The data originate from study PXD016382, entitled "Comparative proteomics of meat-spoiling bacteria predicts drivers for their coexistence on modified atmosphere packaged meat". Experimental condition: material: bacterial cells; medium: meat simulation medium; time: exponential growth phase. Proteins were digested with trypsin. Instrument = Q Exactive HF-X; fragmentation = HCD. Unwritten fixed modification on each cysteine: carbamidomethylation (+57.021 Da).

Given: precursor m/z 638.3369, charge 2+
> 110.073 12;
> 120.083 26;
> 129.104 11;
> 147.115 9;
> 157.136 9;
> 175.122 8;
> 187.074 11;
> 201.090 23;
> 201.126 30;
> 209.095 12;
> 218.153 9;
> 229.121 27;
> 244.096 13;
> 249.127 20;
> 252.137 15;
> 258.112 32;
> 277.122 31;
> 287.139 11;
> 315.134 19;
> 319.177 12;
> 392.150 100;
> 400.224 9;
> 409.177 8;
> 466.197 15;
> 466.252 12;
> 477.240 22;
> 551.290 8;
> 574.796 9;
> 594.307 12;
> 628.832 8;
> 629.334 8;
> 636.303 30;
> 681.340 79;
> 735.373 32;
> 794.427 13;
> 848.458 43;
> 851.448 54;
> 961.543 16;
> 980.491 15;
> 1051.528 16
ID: GEGAILVSSTGER (secure, 99%)
PTMs: none | Calculated monoisotopic mass: 1274.6466 Da | Precursor mass error: +9.9 ppm | Explained intensity: 26% | Bonds covered: 7 of 12 | Protein match: Flavocytochrome c (RAK27_07835, A0AAW9K2B2) | Position in protein: 319-331 | Stretches of unproven order: G1-E2, S8-E12
What each peak is: {"175.122": "y1", "187.074": "b2", "244.096": "b3", "258.112": "internal EGA", "287.139": "y2-NH3", "315.134": "b4", "629.334": "precursor-H2O^2", "636.303": "y6", "735.373": "y7", "848.458": "y8", "961.543": "y9"}
Likely also present: EPAEGISQFSGR, 2+, precursor 639.32. Ions: y3 319.177, y5 594.307, y6 681.340, y7 794.427, y8 851.448, y9 980.491, y10 1051.528